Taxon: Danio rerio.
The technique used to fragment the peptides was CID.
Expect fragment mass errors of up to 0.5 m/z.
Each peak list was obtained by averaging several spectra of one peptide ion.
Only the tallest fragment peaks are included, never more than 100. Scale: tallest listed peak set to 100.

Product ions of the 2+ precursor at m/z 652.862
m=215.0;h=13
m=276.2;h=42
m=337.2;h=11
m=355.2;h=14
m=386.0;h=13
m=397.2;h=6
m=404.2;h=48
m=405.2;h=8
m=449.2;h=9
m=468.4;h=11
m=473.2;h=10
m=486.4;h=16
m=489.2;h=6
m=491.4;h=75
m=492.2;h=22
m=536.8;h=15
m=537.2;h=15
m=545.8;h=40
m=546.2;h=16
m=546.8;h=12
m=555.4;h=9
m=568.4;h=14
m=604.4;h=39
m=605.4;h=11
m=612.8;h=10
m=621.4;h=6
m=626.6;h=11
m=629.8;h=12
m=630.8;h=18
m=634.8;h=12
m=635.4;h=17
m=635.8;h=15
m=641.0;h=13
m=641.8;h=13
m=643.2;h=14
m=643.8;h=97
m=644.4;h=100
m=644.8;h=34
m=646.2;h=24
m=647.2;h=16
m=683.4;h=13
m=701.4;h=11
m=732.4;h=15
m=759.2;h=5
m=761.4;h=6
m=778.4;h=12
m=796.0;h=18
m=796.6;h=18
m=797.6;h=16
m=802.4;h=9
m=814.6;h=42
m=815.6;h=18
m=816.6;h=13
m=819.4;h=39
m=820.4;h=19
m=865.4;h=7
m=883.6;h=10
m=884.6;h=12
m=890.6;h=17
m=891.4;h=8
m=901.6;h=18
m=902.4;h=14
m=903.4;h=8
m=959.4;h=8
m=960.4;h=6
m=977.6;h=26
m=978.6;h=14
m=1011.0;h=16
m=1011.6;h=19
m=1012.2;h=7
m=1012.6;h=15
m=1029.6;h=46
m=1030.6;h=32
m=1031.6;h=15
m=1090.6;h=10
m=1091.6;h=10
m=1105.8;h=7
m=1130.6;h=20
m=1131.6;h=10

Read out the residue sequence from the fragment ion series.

Since the precursor at m/z 652.862 has charge 2+, its neutral mass is 1303.709 Da.

y ladder from the C-terminus, baseline water + proton = 19.018:
y2 276.2: +257.2 = a gap that could be A + W, or E + K/Q, or R + T
y3 404.2: +128.0 = K/Q
y4 491.4: +87.2 = S
y5 604.4: +113.0 = L/I
y6 732.4: +128.0 = K/Q
y7 819.4: +87.0 = S
y8 890.6: +71.2 = A
y9 977.6: +87.0 = S
y10 1090.6: +113.0 = L/I
Last y -> MH+ (whole peptide): 214.1 = a gap that could be D + V, or L/I + T

For the b series, read from the N-terminus and start from a proton (1.007):
b2 215.0: +214.0 = a gap that could be D + V, or L/I + T
b? 486.4: +271.4 = a gap that could be D + R
b? 701.4: +215.0 = a gap that could be K/Q + S, or N + T
b? 814.6: +113.2 = L/I
b? 901.6: +87.0 = S
b? 1029.6: +128.0 = K/Q
b? 1130.6: +101.0 = T
End of the b ladder to MH+ - H2O: 156.1 = R

From these steps alone: [gap 214.0]LSAS(K/Q)LS(K/Q)TR. Mass does not tell L from I, so L stands for either.

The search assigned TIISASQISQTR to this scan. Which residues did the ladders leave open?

TI weighs 214.132, for the gap of 214.0.
Calculated mass 1303.710 Da; observed 1303.709 Da.

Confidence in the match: 0.99
Fragment matches:
| m/z | ion |
|---|---|
| 215.0 | b(2)+ |
| 276.2 | y(2)+ |
| 397.2 | b(4)-H2O+ |
| 404.2 | y(3)+ |
| 405.2 | y(3)+ isotope |
| 468.4 | b(5)-H2O+ |
| 486.4 | b(5)+ |
| 489.2 | y(9)++ |
| 491.4 | y(4)+ |
| 492.2 | y(4)+ isotope |
| 545.8 | y(10)++ |
| 555.4 | b(6)-H2O+ |
| 604.4 | y(5)+ |
| 605.4 | y(5)+ isotope |
| 643.8 | p-H2O++ |
| 683.4 | b(7)-H2O+ |
| 701.4 | b(7)+ |
| 732.4 | y(6)+ |
| 796.6 | b(8)-H2O+ |
| 814.6 | b(8)+ |
| 815.6 | b(8)+ isotope |
| 819.4 | y(7)+ |
| 820.4 | y(7)+ isotope |
| 883.6 | b(9)-H2O+ |
| 884.6 | b(9)-NH3+ |
| 890.6 | y(8)+ |
| 891.4 | y(8)+ isotope |
| 901.6 | b(9)+ |
| 959.4 | y(9)-H2O+ |
| 960.4 | y(9)-H2O+ isotope |
| 977.6 | y(9)+ |
| 978.6 | y(9)+ isotope |
| 1011.6 | b(10)-H2O+ |
| 1029.6 | b(10)+ |
| 1030.6 | b(10)+ isotope |
| 1090.6 | y(10)+ |
| 1130.6 | b(11)+ |
| 1131.6 | b(11)+ isotope |